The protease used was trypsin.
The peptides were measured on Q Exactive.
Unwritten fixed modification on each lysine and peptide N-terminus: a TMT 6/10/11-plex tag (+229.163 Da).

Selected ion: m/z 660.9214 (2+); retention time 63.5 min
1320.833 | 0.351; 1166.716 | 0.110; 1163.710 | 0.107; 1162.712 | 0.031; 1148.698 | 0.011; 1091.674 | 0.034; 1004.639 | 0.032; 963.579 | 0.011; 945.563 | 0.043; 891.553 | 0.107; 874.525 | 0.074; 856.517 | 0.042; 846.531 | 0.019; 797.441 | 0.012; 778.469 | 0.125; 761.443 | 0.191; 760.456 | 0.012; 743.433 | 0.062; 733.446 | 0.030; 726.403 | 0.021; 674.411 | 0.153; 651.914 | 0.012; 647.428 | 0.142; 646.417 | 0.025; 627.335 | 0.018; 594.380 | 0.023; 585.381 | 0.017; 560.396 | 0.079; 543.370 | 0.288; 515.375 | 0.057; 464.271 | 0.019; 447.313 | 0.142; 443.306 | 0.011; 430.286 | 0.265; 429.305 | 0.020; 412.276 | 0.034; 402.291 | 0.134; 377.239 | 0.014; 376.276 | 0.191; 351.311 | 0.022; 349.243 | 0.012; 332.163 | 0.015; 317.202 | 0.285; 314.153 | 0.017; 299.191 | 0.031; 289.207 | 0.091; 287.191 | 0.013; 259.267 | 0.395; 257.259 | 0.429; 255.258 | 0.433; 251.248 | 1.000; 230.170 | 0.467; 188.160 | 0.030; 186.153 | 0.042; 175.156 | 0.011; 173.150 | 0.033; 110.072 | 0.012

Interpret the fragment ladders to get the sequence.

Precursor m/z 660.9214 at 2+ works out to 1319.828 Da neutral mass.

Starting from water plus a proton (19.018), the y series reads from the C-terminus:
y1 376.276: +357.258 = K(+229.16)
y2 447.313: +71.037 = A
y3 560.396: +113.083 = L/I
y4 647.428: +87.032 = S
y5 778.469: +131.041 = M
y6 891.553: +113.084 = L/I
y7 1004.639: +113.086 = L/I
Delta mass, final y ion to intact peptide (MH+): 316.20 = S with the terminal +229.16

b series, read from the N-terminus, starting from a proton (1.007):
b1 317.202: +316.195 = S with the terminal +229.16
b2 430.286: +113.084 = L/I
b3 543.370: +113.084 = L/I
b4 674.411: +131.041 = M
b5 761.443: +87.032 = S
b6 874.525: +113.082 = L/I
b7 945.563: +71.038 = A
From: last b ion; to: whole peptide (MH+ - H2O); difference: 357.26 = K(+229.16)

With a calculated mass of 1319.825 Da, SILMSLAK is the matched peptide. The steps do not tell L from I, so the letters chosen there are not shown by the ladders.

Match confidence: secure, 99%
Peak identities:
230.170 → cleaved tag
289.207 → a1
314.153 → internal LMS-H2O
317.202 → b1
332.163 → internal LMS
376.276 → y1
402.291 → a2
412.276 → b2-H2O
429.305 → y2-H2O
430.286 → b2
447.313 → y2
515.375 → a3
543.370 → b3
560.396 → y3
646.417 → a4
647.428 → y4
651.914 → precursor-H2O^2
674.411 → b4
733.446 → a5
743.433 → b5-H2O
760.456 → y5-H2O
761.443 → b5
778.469 → y5
846.531 → a6
856.517 → b6-H2O
874.525 → b6
891.553 → y6
945.563 → b7
1004.639 → y7
1320.833 → precursor